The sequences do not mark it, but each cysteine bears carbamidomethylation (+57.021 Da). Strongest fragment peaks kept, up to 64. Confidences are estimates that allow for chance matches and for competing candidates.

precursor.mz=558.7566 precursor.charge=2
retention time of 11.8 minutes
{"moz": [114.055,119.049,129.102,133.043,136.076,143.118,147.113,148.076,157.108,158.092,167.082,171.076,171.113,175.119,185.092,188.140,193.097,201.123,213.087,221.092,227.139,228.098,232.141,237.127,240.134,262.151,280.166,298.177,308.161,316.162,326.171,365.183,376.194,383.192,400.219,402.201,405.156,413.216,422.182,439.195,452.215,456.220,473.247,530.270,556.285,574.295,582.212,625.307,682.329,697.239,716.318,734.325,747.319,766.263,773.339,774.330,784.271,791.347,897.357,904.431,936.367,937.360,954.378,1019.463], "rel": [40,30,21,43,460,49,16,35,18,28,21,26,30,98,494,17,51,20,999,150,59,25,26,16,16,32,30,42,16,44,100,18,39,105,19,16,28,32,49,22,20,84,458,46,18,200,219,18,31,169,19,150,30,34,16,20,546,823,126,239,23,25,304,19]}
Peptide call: (+26)-ADIGCTPGSGR
Match probability: 80%
Neutral mass: 1115.499 Da
Assignments: 133.043 (imm. C(cam)); 143.118 (internal-IG-CO); 157.108 (y1-H2O); 158.092 (y1-NH3); 171.113 (internal-IG); 175.119 (y1); 185.092 (a2); 213.087 (b2); 232.141 (y2); 237.127 (y5 2+); 298.177 (a3); 308.161 (b3-H2O); 326.171 (b3); 365.183 (b4-H2O); 376.194 (y4); 383.192 (b4); 456.220 (y5-NH3); 473.247 (y5); 556.285 (y6-H2O); 574.295 (y6); 716.318 (y7-H2O); 734.325 (y7); 773.339 (y8-H2O); 791.347 (y8); 904.431 (y9); 1019.463 (y10)

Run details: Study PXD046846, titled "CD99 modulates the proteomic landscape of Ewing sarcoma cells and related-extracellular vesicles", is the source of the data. The sample was taken from Homo sapiens. enzyme=trypsin. Instrument used: Q Exactive.